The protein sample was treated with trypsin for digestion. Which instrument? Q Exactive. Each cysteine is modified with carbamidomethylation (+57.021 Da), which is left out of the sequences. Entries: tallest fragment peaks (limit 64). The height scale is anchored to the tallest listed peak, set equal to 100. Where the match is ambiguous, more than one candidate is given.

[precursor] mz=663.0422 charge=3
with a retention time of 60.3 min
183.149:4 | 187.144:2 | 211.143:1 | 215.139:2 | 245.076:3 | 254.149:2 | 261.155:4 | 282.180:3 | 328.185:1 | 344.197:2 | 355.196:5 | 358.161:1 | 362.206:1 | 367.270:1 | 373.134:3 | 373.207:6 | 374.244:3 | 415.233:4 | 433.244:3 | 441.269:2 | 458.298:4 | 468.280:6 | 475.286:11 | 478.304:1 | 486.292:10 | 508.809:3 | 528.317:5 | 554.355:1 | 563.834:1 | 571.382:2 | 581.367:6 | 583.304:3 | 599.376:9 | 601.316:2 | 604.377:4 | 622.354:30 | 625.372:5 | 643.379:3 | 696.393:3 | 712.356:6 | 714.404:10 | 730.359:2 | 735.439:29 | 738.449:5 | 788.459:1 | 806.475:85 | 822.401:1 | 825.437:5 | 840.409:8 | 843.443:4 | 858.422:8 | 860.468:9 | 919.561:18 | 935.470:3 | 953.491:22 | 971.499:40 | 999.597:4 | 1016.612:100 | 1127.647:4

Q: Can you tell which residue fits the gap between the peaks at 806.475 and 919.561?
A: The step is 113.086; leucine or isoleucine (L/I) has residue mass 113.084 and matches it.

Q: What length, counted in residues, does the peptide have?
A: It contains 18 residues.

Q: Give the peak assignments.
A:
* 1016.612 = y9
* 806.475 = y7
* 971.499 = b9
* 622.354 = y5
* 735.439 = y6
* 953.491 = b9-H2O
* 919.561 = y8
* 475.286 = y4
* 714.404 = b7
* 486.292 = b5
* 599.376 = b6
* 468.280 = b5-H2O
* 581.367 = b6-H2O
* 373.207 = b4
* 825.437 = b8-H2O
* 355.196 = b4-H2O
* 458.298 = a5
* 261.155 = y2
* 183.149 = int PI-CO
* 843.443 = b8
* 1127.647 = y10-NH3
* 508.809 = y9^2
* 373.134 = int DEQ
* 433.244 = int AIFT
* 696.393 = b7-H2O
* 282.180 = int PIA
* 245.076 = int DE
* 643.379 = int PIAIFT
* 571.382 = a6
* 344.197 = int IFT-H2O
* 215.139 = b2
* 254.149 = b3-H2O
* 187.144 = a2
* 362.206 = int IFT
* 563.834 = y10-H2O^2
* 211.143 = int PI
* 788.459 = y7-H2O
* 358.161 = int IDE

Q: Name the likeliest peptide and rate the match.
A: ITGTLIDEQPIAIFTINK
Chance of being right: 99%

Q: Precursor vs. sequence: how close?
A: The m/z should be 663.0419 in theory, so the error is +0.5 ppm.

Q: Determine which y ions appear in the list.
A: y2, y4, y5, y6, y7, y8 and y9.

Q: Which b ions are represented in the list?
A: b2, b4, b5, b6, b7, b8 and b9.

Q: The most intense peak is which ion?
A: It is y9 at m/z 1016.612: the last 9 residues (PIAIFTINK), charge 1+.